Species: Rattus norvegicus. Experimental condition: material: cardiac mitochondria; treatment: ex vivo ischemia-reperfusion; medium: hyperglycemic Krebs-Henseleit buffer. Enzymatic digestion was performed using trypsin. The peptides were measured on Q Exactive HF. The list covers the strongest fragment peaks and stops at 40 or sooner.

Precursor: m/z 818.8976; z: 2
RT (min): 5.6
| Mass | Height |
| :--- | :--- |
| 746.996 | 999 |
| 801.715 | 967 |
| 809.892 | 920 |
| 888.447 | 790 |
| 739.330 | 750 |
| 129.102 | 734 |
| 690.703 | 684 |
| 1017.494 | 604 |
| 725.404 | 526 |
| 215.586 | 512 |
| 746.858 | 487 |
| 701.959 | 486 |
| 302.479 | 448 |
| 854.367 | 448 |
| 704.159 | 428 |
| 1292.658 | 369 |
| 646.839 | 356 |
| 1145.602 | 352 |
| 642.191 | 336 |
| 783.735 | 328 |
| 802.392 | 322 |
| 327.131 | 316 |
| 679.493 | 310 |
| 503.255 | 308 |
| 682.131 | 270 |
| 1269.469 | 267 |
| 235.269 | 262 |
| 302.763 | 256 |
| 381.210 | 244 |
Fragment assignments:
| m/z | ion |
|---|---|
| 503.255 | y4 |
| 888.447 | y7 |
| 1017.494 | y8 |
| 1145.602 | y9 |
| 1292.658 | y10 |
| 646.839 | y10++ |
| 327.131 | b3-H2O |
| 809.892 | prec-H2O++ |
Likeliest peptide: ESQFKEKQEEQAR (0.90)
Mass error: -2.8 ppm
Bonds covered: 5 of 12
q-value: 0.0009
From protein: Laminin subunit beta-1 (Lamb1, A0A8I5ZQ25)
Location: 1412-1424
Order not fixed by the main ion series: E1-Q3, K7-E9, E10-R13